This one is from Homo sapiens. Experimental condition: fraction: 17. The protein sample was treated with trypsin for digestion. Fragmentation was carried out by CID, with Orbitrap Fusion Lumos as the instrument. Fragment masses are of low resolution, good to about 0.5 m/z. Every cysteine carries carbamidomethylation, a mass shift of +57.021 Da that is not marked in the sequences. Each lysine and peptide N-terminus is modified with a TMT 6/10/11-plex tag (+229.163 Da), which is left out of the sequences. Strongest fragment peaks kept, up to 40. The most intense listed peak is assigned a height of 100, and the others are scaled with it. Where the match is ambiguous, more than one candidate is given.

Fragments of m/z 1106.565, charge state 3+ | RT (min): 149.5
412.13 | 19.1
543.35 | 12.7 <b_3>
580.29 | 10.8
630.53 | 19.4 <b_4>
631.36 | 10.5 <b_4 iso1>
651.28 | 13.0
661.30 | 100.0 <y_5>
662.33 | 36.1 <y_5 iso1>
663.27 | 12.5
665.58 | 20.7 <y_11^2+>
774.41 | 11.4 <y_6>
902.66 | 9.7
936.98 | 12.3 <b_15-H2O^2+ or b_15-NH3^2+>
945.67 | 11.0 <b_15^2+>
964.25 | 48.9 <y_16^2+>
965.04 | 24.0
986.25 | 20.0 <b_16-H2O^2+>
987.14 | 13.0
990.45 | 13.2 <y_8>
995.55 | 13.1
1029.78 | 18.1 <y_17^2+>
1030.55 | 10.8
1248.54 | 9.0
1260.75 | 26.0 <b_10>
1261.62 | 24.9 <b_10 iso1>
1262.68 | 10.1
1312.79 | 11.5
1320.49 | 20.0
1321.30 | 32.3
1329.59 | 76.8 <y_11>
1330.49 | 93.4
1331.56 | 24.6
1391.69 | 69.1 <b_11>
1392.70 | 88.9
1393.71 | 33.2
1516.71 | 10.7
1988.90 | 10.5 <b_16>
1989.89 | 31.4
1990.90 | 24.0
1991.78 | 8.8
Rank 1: TVLSPGFTEVMPWQSVPLEESLPTCQR
Confidence: 90%
Calculated monoisotopic mass: 3316.6675 Da | Intensity explained: 51% | Backbone bonds with an ion: 9 of 26 | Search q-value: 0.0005 | Protein match: DNA topoisomerase 3-beta-1 (TOP3B, O95985) | Protein's organism: Homo sapiens | Measured neutral mass: 3316.673 Da | Residues the ladder does not order: T1-L3, P5-V10, P12-S15, P17-E19, E20-S21, P23-R27